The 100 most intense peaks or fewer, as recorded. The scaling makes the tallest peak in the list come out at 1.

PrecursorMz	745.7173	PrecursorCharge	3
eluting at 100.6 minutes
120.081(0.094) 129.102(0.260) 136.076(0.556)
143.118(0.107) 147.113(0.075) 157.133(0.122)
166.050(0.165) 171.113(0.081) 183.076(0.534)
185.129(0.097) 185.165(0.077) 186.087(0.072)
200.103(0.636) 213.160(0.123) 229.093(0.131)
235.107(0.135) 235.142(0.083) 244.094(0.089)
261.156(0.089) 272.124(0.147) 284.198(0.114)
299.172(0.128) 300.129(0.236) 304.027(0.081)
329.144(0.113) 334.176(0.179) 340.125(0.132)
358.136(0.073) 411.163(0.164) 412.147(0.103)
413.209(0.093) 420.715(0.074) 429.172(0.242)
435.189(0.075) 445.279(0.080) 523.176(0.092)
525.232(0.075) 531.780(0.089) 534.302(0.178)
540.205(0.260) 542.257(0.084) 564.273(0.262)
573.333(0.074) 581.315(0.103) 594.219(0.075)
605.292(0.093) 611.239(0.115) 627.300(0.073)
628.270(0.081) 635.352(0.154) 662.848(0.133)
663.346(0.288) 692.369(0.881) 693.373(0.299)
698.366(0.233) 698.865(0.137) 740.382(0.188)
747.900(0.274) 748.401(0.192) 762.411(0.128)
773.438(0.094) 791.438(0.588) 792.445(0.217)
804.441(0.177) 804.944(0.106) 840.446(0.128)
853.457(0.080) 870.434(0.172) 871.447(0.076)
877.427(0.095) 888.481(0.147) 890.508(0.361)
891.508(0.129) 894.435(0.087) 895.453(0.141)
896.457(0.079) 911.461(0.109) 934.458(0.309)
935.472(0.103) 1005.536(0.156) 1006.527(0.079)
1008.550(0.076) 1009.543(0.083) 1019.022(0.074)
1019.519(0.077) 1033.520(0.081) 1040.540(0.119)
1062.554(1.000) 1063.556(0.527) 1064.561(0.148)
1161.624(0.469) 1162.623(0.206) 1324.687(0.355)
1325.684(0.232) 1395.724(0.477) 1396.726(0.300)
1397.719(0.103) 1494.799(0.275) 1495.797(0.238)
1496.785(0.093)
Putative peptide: AQENNAIVAYVGDVVGTGSSRK
Confidence: 99%
PTMs: none
Chemical formula: C94H155N29O34
Calculated mass: 2234.1291 Da
Explained intensity: 75%
Cleavages seen: 15 of 21
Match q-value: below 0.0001
Source protein: Aconitate hydratase B (acnB, A0AAI8QH17)
Position in protein: 228-249
Species: Helicobacter cinaedi
Order not fixed by the main ion series: A1-Q2, N4-A6, G18-R21
Labelled peaks:
ion	m/z
y1-18	129.102
Imm-Y	136.076
internal VA-28	143.118
y1	147.113
internal AI-28	157.133
internal VA	171.113
b2-17	183.076
internal AI	185.129
internal IV-28	185.165
internal NA	186.087
b2	200.103
internal IV	213.160
internal NN	229.093
internal AY	235.107
internal EN	244.094
internal VGD	272.124
internal AIV	284.198
internal NAI	299.172
internal NNA	300.129
b3	329.144
internal VAY	334.176
internal ENN-18	340.125
internal ENN	358.136
internal ENNA	429.172
internal YVGD	435.189
y11^2	531.780
y5	534.302
b5-17	540.205
y12^2	581.315
b6-17	611.239
b6	628.270
y6	635.352
y13^2	662.848
y7	692.369
y7 13C	693.373
y14^2	698.366
y14^2 13C	698.865
y15^2	747.900
y15^2 13C	748.401
y8	791.438
y8 13C	792.445
y16^2	804.441
y16^2 13C	804.944
y9	890.508
y9 13C	891.508
b9-17	894.435
b9	911.461
y10	1005.536
y11	1062.554
y11 13C	1063.556
y11 13C2	1064.561
y12	1161.624
y12 13C	1162.623
y13	1324.687
y13 13C	1325.684
y14	1395.724
y14 13C	1396.726
y14 13C2	1397.719
y15	1494.799
y15 13C	1495.797

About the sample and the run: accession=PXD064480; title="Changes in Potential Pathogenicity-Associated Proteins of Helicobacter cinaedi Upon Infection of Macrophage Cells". Origin (species): Helicobacter cinaedi CCUG 18818 = ATCC BAA-847. Proteome of Helicobacter cinaedi strain BAA-847 was profiled under standard culture conditions and after 24 h infection of M1-type macrophages derived from donor blood, to find proteins linked to pathogenicity and foam cell formation. Experimental condition: strain: ATCC BAA-847. The protease here was trypsin. Note that the instrument was Q Exactive HF.